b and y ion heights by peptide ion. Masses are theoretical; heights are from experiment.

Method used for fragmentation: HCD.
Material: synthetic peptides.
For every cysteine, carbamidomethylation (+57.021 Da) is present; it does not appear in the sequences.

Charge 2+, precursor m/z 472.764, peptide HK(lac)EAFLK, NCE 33
147.1128	77	y1
260.1969	26	y2
269.6346	7	b4^2+
338.1823	64	b2
343.1689	2	b5^2+
407.2653	8	y3
467.2249	24	b3
478.3024	8	y4
538.2620	81	b4
607.3450	17	y5
685.3304	100	b5
798.4145	20	b6
807.4611	36	y6

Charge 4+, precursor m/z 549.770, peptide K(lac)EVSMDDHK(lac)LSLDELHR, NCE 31
156.5926	24	y2^2+
175.1190	79	y1
277.6559	1	y4^2+
312.1779	100	y2
330.1660	91	b2
335.1694	12	y5^2+
381.6706	4	b6^2+
391.7114	9	y6^2+
425.2619	38	y3
429.2344	43	b3
435.2274	16	y7^2+
440.5737	5	y10^3+
472.2221	10	b11^3+
507.7135	5	b8^2+
509.9168	3	b12^3+
554.3045	45	y4
560.9385	3	y13^3+
589.9492	23	y14^3+
591.8275	7	y9^2+
607.7715	25	b9^2+
647.3069	6	b5
660.3569	2	y10^2+
664.3135	8	b10^2+
669.3315	87	y5
707.8296	15	b11^2+
717.8704	6	y11^2+
762.3339	3	b6
775.3839	12	y12^2+
782.4155	25	y6
840.9041	22	y13^2+
869.4476	36	y7
877.3608	2	b7
884.4202	52	y14^2+
886.4064	5	b14^2+
982.5316	25	y8
1011.4778	1	b16^2+
1014.4197	1	b8
1182.6477	8	y9
1214.5358	4	b9
1434.7335	3	y11

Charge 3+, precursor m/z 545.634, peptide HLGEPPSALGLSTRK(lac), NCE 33
110.0706	100	y1^2+
251.1503	3	b2
308.1717	1	b3
359.6796	3	b7^2+
375.2350	1	y2
395.1981	4	b8^2+
451.7402	6	b9^2+
580.3090	2	b12^2+
630.8328	2	b13^2+
718.3519	24	b7
749.4172	27	y14^2+
789.3890	31	b8
902.4730	13	b9

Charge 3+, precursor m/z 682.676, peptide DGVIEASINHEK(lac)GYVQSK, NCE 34
147.1128	31	y1
173.0557	26	b2
181.6053	2	y3^2+
234.1448	47	y2
272.1241	100	b3
362.2034	27	y3
385.2082	9	b4
461.2718	19	y4
514.2507	2	b5
574.2908	10	y9^2+
585.2878	2	b6
624.3351	4	y5
631.3122	22	y10^2+
672.3199	2	b7
681.3566	24	y6
687.8542	8	y11^2+
711.8466	2	b13^2+
731.3702	25	y12^2+
766.8888	57	y13^2+
831.4101	54	y14^2+
842.9125	6	b15^2+
881.4727	19	y7
887.9521	40	y15^2+
906.9418	3	b16^2+
1010.5153	23	y8
1147.5742	22	y9
1261.6172	20	y10
1374.7012	3	y11
1461.7333	4	y12
1532.7704	2	y13

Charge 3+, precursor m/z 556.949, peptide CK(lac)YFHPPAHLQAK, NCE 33
147.1128	21	y1
218.1499	21	y2
298.6794	6	y5^2+
346.2085	7	y3
382.7243	33	y7^2+
431.2507	100	y8^2+
459.2926	13	y4
499.7802	24	y9^2+
573.3143	5	y10^2+
596.3515	10	y5
654.8460	25	y11^2+
667.3886	9	y6
754.9041	10	y12^2+
764.4413	53	y7
861.4941	90	y8
998.5530	4	y9

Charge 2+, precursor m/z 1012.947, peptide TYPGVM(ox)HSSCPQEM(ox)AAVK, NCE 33
147.1128	100	y1
246.1812	90	y2
265.1183	64	b2
317.2183	73	y3
388.2554	74	y4
535.2908	24	y5
664.3334	53	y6
802.3552	30	b7
889.4448	96	y8

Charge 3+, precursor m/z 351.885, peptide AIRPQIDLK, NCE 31
147.1128	69	y1
171.1184	8	b3^2+
185.1284	14	b2
188.1155	1	y3^2+
219.6448	1	b4^2+
244.6576	1	y4^2+
260.1969	100	y2
283.6741	6	b5^2+
341.2296	13	b3
375.2238	13	y3
397.7296	1	b7^2+
435.2638	72	y7^2+
438.2823	1	b4
491.8058	55	y8^2+
566.3409	20	b5
616.3665	1	y5
679.4250	1	b6
713.4192	9	y6
794.4519	2	b7

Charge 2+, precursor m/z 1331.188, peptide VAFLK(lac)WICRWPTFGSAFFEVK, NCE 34
147.1128	22	y1
171.1128	25	b2
318.1812	23	b3
375.2238	16	y3
431.2653	30	b4
522.2922	40	y4
827.4298	28	y7
1090.5754	100	b8

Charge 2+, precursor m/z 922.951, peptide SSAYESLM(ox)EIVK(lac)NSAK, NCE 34
147.1128	38	y1
175.0713	8	b2
218.1499	18	y2
246.1084	53	b3
305.1819	34	y3
409.1718	12	b4
419.2249	74	y4
619.3409	100	y5
718.4094	83	y6
831.4935	44	y7
960.5360	58	y8
1107.5714	45	y9
1127.4926	10	b10
1220.6555	19	y10
1307.6875	36	y11
1436.7301	20	y12

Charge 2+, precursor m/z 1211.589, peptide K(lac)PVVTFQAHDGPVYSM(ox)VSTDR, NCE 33
175.1190	42	y1
298.1761	32	b2
397.2445	100	b3
478.2256	15	y4
496.3130	27	b4
577.2940	8	y5
597.3607	12	b5
744.4291	8	b6
811.3615	9	y7
872.4876	10	b7
1080.5836	8	b9
1195.6106	17	b10
1227.5674	30	y11
1252.6321	9	b11
1342.5944	20	y12
1479.6533	14	y13